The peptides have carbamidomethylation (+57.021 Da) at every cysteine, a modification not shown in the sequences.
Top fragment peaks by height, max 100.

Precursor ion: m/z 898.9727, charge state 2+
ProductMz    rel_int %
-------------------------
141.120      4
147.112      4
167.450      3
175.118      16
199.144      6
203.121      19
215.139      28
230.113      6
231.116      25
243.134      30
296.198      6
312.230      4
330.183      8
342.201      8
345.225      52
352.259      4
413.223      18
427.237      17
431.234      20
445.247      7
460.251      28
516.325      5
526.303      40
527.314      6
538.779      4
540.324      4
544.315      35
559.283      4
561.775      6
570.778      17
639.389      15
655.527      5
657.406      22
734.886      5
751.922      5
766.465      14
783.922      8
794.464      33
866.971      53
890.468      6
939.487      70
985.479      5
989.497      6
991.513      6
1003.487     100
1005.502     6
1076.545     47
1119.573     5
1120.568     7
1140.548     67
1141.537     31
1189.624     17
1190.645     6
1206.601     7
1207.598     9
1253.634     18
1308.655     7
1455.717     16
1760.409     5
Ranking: {"MVVTLIHPIAM(+15.99)DDGLR": "secure"}
Mods: oxidation on M11; Theoretical neutral mass: 1795.9325 Da; Error: -0.9 ppm; Intensity explained: 76%; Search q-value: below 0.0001; From protein: Elongation factor Tu (tufA, P0A6N3); Protein's organism: Escherichia coli; Order not fixed by the main ion series: M1-V2, P8-D12, G14-L15
Assignments:
- 175.118: y1
- 345.225: y3
- 460.251: y4
- 1003.487: y9
- 1140.548: y10
- 570.778: y10++
- 1253.634: y11
- 783.922: y14++
- 231.116: b2
- 330.183: b3
- 431.234: b4
- 544.315: b5
- 657.406: b6
- 794.464: b7
- 939.487: y9-CH4SO
- 985.479: y9-H2O
- 1076.545: y10-CH4SO
- 538.779: y10-CH4SO++
- 561.775: y10-H2O++
- 751.922: y14-CH4SO++
- 413.223: b4-H2O
- 526.303: b5-H2O
- 639.389: b6-H2O
- 203.121: a2
- 516.325: a5
- 766.465: a7
- 866.971: precursor-CH4SO++
- 890.468: precursor-NH3++
- 199.144: internal VV
- 215.139: internal TL

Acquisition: Sample species: Escherichia coli. Experimental condition: strain: K-12; material: cell pellet; medium: M9 minimal medium with glucose. Digestion: trypsin. MS/MS on Q Exactive Plus, fragmentation by HCD.